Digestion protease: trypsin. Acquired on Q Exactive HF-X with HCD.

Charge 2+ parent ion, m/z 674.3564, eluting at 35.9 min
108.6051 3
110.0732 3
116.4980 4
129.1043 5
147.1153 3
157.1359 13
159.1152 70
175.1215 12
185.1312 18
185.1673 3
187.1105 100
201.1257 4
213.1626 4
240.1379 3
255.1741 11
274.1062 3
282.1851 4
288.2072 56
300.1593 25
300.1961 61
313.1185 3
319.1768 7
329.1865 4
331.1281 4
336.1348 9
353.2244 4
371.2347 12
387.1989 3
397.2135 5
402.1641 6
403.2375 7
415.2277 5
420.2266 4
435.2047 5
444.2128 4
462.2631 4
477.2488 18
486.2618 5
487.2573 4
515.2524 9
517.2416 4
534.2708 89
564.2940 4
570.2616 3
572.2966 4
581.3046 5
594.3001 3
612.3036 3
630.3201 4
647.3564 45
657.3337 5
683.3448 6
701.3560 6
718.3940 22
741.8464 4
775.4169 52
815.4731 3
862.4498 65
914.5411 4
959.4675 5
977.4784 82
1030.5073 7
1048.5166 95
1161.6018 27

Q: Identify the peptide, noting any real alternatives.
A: SVIADSGAIGGTGSR (0.99)

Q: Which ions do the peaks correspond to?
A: y1 at 175.1215, y3 at 319.1768, y4 at 420.2266, y5 at 477.2488, y6 at 534.2708, y7 at 647.3564, y8 at 718.3940, y9 at 775.4169, y10 at 862.4498, y11 at 977.4784, y12 at 1048.5166, y13 at 1161.6018, y13^2 at 581.3046, b2 at 187.1105, b3 at 300.1961, b4 at 371.2347, b5 at 486.2618, b7 at 630.3201, b8 at 701.3560, y6-17 at 517.2416, y11-18 at 959.4675, y12-18 at 1030.5073, y13-18^2 at 572.2966, b3-18 at 282.1851, b4-18 at 353.2244, b7-18 at 612.3036, b8-18 at 683.3448, a2 at 159.1152, IA-28 internal at 157.1359, IA internal at 185.1312, VI-28 internal at 185.1673, VI internal at 213.1626, ADS internal at 274.1062, IAD internal at 300.1593, SGAI internal at 329.1865, ADSG internal at 331.1281

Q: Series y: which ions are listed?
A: y1, y3, y4, y5, y6, y7, y8, y9, y10, y11, y12 and y13.

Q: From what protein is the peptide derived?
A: Proline--tRNA ligase (proS, A0A2X0R1A9, Brochothrix thermosphacta), residues 194 to 208.

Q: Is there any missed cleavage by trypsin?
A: No.

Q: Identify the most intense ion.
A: Identity of m/z 187.1105: b2 - the first 2 residues (SV), charge 1+.